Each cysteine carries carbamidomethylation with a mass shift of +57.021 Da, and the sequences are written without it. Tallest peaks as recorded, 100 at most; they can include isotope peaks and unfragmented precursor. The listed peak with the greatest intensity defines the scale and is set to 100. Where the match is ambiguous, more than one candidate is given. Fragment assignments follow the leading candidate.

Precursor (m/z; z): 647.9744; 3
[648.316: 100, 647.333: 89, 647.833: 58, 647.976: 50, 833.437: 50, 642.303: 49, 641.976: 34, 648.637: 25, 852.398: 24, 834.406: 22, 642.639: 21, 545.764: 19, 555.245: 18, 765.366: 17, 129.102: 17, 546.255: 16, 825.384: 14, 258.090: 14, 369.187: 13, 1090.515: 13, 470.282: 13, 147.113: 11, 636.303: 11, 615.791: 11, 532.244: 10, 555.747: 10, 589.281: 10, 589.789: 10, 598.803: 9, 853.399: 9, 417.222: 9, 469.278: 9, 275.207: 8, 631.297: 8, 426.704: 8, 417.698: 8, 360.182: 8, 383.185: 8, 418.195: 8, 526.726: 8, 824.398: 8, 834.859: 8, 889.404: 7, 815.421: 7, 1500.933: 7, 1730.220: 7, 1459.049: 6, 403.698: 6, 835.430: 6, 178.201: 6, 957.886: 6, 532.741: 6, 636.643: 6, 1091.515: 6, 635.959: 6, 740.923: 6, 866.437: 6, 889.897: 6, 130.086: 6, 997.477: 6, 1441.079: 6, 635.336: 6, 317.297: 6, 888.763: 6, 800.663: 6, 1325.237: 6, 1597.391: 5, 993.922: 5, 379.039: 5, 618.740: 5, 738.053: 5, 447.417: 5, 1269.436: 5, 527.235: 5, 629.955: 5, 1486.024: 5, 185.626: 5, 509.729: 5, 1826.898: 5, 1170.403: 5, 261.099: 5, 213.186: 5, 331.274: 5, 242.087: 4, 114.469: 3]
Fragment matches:
  147.11 y1 +K
  275.21 y2 +K
  635.34 y6
  833.44 y8 +PT
  417.22 y8++
  1090.52 y10 +PC
  545.76 y10++
  589.28 y11++ +S
  765.37 b6
  383.19 b6++
  852.40 b7 +S
  426.70 b7++
  555.25 b9++ +PC
  129.10 y1-H2O
  130.09 y1-NH3
  360.18 y7-NH3++
  815.42 y8-H2O
  834.41 y15-NH3++
  417.70 b7-H2O++
  889.40 b16-H2O++
  824.40 a7
  641.98 precursor-H2O+++
  642.30 precursor-NH3+++
  647.98 precursor+++
  258.09 internal PC
  555.75 b9++ 13C
  589.79 y11++ 13C
  642.64 precursor-NH3+++ 13C
  648.32 precursor+++ 13C
  853.40 b7 13C
  1091.52 y10 13C
Leading candidate: EQDRVHSPCPTSGSEKK
P(correct): 0.90
Modifications: only the fixed ones
Formula: C78H128N26O30S
Theoretical neutral mass: 1940.9010 Da
Mass error: +0.2 ppm
Measured neutral mass: 1940.901 Da
Order not shown by the fragments: E1-H6, P8-C9, P10-T11, S12-E15

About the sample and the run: Sample details: run type: standard. Tandem mass spectra were obtained by HCD. The peptides are synthetic standards.